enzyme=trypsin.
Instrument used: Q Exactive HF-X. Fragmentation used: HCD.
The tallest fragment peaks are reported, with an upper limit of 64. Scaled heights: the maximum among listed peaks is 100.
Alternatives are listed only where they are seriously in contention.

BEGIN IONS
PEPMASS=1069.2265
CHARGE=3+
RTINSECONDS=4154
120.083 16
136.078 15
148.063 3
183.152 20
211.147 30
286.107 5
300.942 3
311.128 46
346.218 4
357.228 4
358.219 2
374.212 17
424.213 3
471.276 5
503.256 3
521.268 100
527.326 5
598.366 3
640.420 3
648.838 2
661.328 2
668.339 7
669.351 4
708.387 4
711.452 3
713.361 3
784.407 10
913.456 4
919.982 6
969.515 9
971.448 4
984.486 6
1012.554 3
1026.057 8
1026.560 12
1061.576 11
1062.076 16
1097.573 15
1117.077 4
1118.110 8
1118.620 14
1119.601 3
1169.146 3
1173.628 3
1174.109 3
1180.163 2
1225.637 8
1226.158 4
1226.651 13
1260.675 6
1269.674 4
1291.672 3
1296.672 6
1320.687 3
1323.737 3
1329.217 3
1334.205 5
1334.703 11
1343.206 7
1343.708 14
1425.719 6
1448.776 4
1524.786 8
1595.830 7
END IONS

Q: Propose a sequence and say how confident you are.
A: SLRNPTDEAIQAEVAKDVLALTDSFPLYE, very high

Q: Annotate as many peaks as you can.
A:
120.083  Imm-F
136.078  Imm-Y
148.063  y1
183.152  internal PL-CO
211.147  internal PL
311.128  y2
357.228  b3
358.219  internal FPL
374.212  internal PLY
424.213  y3
471.276  b4
503.256  y4-H2O
521.268  y4
648.838  b12²⁺
668.339  y5
713.361  b13²⁺
784.407  b7
913.456  b8
919.982  b17²⁺
969.515  b18²⁺
971.448  y8
984.486  b9
1026.057  b19²⁺
1026.560  b19²⁺ M+1
1061.576  b20²⁺
1062.076  b20²⁺ M+1
1097.573  b10
1118.110  b21²⁺
1118.620  b21²⁺ M+1
1225.637  b11
1226.158  b23²⁺
1260.675  b24-H2O²⁺
1269.674  b24²⁺
1296.672  b12
1334.205  b25-H2O²⁺
1334.703  b25-NH3²⁺
1343.206  b25²⁺
1343.708  b25²⁺ M+1
1425.719  b13
1524.786  b14
1595.830  b15

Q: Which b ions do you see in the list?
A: b3, b4, b7, b8, b9, b10, b11, b12, b13, b14, b15, b17, b18, b19, b20, b21, b23, b24 and b25.